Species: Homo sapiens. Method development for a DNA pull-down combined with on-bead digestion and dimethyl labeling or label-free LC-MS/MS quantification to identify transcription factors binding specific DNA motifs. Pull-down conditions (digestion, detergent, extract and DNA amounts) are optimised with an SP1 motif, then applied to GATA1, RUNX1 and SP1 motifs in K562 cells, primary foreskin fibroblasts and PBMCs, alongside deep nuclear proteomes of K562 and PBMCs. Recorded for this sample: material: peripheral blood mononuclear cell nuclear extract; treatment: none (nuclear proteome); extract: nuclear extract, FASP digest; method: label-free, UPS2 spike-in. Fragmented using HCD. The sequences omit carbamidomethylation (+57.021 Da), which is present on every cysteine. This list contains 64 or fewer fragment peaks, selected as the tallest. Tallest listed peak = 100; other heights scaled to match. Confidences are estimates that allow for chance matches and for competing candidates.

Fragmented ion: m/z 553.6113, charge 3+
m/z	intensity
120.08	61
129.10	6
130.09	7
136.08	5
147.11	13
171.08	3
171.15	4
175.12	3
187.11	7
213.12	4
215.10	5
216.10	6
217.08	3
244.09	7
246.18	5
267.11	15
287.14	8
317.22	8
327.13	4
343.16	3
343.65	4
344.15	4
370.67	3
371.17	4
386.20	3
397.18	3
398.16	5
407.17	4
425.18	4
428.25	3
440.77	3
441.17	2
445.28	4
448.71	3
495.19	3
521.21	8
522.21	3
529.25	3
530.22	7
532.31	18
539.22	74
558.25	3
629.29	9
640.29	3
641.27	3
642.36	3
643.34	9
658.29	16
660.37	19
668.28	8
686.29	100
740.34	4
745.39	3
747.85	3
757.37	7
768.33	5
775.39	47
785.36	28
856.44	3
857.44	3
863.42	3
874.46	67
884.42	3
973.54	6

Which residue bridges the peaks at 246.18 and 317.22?
The separation is 71.04, consistent with alanine (A) at residue mass 71.04.

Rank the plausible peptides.
HEGTNFVVDQSQAVK
Conf.: 0.99

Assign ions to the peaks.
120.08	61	immonium F
129.10	6	y1-H2O
130.09	7	y1-NH3
136.08	5	?
147.11	13	y1
171.08	3	?
171.15	4	?
175.12	3	?
187.11	7	VD-CO internal
213.12	4	?
215.10	5	VD internal
216.10	6	TN internal
217.08	3	?
244.09	7	DQ internal
246.18	5	y2
267.11	15	b2
287.14	8	SQA internal
317.22	8	y3
327.13	4	?
343.16	3	VDQ internal
343.65	4	b6(2+)
344.15	4	?
370.67	3	?
371.17	4	?
386.20	3	SQAV internal
397.18	3	a4
398.16	5	?
407.17	4	b4-H2O
425.18	4	b4
428.25	3	y4-NH3
440.77	3	?
441.17	2	?
445.28	4	y4
448.71	3	?
495.19	3	?
521.21	8	b5-H2O
522.21	3	?
529.25	3	?
530.22	7	?
532.31	18	y5
539.22	74	b5
558.25	3	?
629.29	9	?
640.29	3	?
641.27	3	?
642.36	3	y6-H2O
643.34	9	y6-NH3
658.29	16	a6
660.37	19	y6
668.28	8	b6-H2O
686.29	100	b6
740.34	4	?
745.39	3	?
747.85	3	b14-H2O(2+)
757.37	7	a7
768.33	5	b7-NH3
775.39	47	y7
785.36	28	b7
856.44	3	?
857.44	3	y8-NH3
863.42	3	?
874.46	67	y8
884.42	3	b8
973.54	6	y9

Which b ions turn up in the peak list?
b2, b4, b5, b6, b7 and b8.

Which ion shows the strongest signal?
The ion b6 accounts for m/z 686.29: the first 6 residues (HEGTNF), charge 1+.

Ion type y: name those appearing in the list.
y1, y2, y3, y4, y5, y6, y7, y8 and y9.